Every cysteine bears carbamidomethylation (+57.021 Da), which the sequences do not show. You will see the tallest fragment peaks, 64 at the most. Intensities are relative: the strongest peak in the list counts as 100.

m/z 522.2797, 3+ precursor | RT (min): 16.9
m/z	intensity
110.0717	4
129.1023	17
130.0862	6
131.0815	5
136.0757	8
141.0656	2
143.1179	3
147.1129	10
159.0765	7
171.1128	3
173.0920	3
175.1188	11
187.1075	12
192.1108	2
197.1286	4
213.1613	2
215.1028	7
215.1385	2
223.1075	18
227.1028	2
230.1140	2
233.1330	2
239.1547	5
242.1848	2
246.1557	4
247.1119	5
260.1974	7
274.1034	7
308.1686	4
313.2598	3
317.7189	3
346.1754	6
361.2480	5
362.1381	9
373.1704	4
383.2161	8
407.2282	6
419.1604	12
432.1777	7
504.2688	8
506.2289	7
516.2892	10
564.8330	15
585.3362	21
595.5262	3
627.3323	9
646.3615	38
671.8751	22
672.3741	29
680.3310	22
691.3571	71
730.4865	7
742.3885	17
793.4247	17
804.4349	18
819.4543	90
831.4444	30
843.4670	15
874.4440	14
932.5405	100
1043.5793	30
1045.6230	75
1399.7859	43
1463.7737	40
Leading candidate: TGDVM[Oxidation]ILKSDQTLK, 0.99
Precursor error: -0.3 ppm
Share of listed intensity explained: 59%
Bond coverage: 11 of 13
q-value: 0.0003
Observed mass: 1563.817 Da
Residues the ladder does not order: S9-Q11
Identified fragments: 147.1129 -> y1+, 260.1974 -> y2+, 361.2480 -> y3+, 691.3571 -> y6+, 819.4543 -> y7+, 932.5405 -> y8+, 1045.6230 -> y9+, 646.3615 -> y11++, 1463.7737 -> y13+, 159.0765 -> b2+, 274.1034 -> b3+, 373.1704 -> b4+, 129.1023 -> y1-H2O+, 130.0862 -> y1-NH3+, 242.1848 -> y2-H2O+, 1399.7859 -> y13-CH4SO+, 141.0656 -> b2-H2O+, 131.0815 -> a2+, 187.1075 -> DV-CO internal, 197.1286 -> TL-H2O internal, 215.1028 -> DV internal, 215.1385 -> TL internal, 230.1140 -> QT internal, 247.1119 -> VM[Oxidation] internal, 362.1381 -> DVM[Oxidation] internal, 419.1604 -> GDVM[Oxidation] internal

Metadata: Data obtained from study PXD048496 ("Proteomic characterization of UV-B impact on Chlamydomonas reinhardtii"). Sample from Chlamydomonas reinhardtii. Recorded for this sample: material: cells, membrane-enriched pellet; treatment: control (UV-B blocked); time: 16 h; medium: High Salt Medium. Enzymatic digestion was performed using trypsin. Acquisition instrument: Q Exactive HF.